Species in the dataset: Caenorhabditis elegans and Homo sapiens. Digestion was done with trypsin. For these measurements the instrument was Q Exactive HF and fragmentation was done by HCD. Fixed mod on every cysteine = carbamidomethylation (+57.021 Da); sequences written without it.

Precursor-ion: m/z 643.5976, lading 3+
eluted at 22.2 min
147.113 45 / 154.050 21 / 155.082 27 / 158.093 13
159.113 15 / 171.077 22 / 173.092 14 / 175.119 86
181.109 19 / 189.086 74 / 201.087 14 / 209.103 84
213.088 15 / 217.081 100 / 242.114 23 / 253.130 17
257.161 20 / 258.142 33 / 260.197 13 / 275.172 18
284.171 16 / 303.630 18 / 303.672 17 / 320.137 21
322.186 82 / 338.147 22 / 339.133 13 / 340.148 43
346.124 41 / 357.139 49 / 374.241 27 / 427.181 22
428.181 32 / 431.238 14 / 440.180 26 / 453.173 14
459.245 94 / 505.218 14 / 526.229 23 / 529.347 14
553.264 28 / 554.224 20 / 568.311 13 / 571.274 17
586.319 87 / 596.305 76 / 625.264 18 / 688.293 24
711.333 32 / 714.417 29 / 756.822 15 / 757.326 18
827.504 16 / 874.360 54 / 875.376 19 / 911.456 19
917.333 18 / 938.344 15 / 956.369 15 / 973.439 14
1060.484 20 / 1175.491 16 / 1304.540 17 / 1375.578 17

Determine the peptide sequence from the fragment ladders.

Precursor neutral mass is 1927.771 Da (m/z 643.5976, charge state 3+).

y fragments, read from the C-terminus, starting with one water and one proton (19.018):
y1 175.119: +156.101 = R
y2 322.186: +147.067 = F
y3 459.245: +137.059 = H
y4 596.305: +137.060 = H
y5 711.333: +115.028 = D
y6 874.360: +163.027 = M(+31.99)
y7 973.439: +99.079 = V
y8 1060.484: +87.045 = S
y9 1175.491: +115.007 = D
y10 1304.540: +129.049 = E
y11 1375.578: +71.038 = A
MH+ exceeds the last y ion by 553.20, corresponding to an unassigned stretch

From a start of one proton (1.007), the b ions read from the N-terminal end:
b2 217.081: +216.074 = possibly D + T, or E + S (order not shown)
b3 346.124: +129.043 = E
b5 554.224: +208.100 = possibly A + H (order not shown)
b6 625.264: +71.040 = A
b? 956.369: +331.105 = an unassigned stretch

Partial sequence: (216.074 Da)E(208.100 Da)AEDSVM(diox)DHHFR.

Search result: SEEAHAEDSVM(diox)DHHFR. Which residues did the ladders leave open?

216.074: SE, 216.075 by calculation
208.100: AH, 208.096 by calculation
Peptide mass: 1927.776 Da (calculated).

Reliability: good
Identified fragments:
m/z 158.093: y1-NH3
m/z 173.092: internal-EA-CO
m/z 175.119: y1
m/z 181.109: internal-AH-CO
m/z 189.086: a2
m/z 201.087: internal-EA
m/z 209.103: internal-AH
m/z 217.081: b2
m/z 320.137: internal-EAH-H2O
m/z 322.186: y2
m/z 338.147: internal-EAH
m/z 346.124: b3
m/z 453.173: internal-HAED
m/z 459.245: y3
m/z 526.229: a5
m/z 554.224: b5
m/z 596.305: y4
m/z 625.264: b6
m/z 688.293: y11++
m/z 711.333: y5
m/z 756.822: y12++
m/z 757.326: y12++ isotope
m/z 874.360: y6
m/z 938.344: b9-H2O
m/z 956.369: b9
m/z 973.439: y7
m/z 1060.484: y8
m/z 1175.491: y9
m/z 1304.540: y10
m/z 1375.578: y11